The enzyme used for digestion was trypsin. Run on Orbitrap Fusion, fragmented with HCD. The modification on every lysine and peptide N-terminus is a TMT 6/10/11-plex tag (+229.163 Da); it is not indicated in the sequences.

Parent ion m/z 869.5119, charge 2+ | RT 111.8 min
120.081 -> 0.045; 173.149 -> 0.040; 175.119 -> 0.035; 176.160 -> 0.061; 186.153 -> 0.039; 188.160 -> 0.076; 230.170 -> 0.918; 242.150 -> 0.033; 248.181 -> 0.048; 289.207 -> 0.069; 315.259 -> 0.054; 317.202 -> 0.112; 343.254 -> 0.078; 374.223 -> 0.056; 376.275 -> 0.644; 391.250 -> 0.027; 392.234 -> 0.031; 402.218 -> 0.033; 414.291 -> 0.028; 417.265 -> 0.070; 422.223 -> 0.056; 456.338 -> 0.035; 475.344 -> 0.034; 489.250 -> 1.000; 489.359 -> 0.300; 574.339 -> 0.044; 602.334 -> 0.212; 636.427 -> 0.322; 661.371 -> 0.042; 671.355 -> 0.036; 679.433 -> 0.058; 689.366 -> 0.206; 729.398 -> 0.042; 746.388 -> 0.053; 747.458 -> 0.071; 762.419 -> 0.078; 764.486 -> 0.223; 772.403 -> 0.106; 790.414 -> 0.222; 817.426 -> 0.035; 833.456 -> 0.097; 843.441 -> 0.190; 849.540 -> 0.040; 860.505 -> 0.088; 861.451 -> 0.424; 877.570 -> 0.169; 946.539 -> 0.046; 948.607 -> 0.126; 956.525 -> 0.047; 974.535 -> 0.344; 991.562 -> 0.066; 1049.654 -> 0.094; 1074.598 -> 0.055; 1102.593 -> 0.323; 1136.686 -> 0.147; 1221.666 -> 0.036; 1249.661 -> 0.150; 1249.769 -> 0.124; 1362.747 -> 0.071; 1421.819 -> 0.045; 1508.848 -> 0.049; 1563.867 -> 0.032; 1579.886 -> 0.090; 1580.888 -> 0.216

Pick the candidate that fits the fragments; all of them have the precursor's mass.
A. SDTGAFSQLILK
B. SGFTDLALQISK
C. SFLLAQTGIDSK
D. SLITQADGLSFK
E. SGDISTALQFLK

Option: E; peptide: SGDISTALQFLK.

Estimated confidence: 99%
Fragment annotation: immonium F (120.08) | cleaved tag (230.17) | internal LQ (242.15) | a1 (289.21) | b1 (317.20) | b2 (374.22) | y1 (376.28) | b3 (489.25) | y2 (489.36) | a4 (574.34) | b4 (602.33) | y3 (636.43) | a5 (661.37) | b5-H2O (671.36) | b5 (689.37) | y4-NH3 (747.46) | a6 (762.42) | y4 (764.49) | b6-H2O (772.40) | b6 (790.41) | a7 (833.46) | b7-H2O (843.44) | prec-H2O++ (860.51) | b7 (861.45) | y5 (877.57) | a8 (946.54) | y6 (948.61) | b8-H2O (956.53) | b8 (974.54) | y7 (1049.65) | a9 (1074.60) | b9 (1102.59) | y8 (1136.69) | a10 (1221.67) | b10 (1249.66) | y9 (1249.77) | b11 (1362.75) | y11 (1421.82)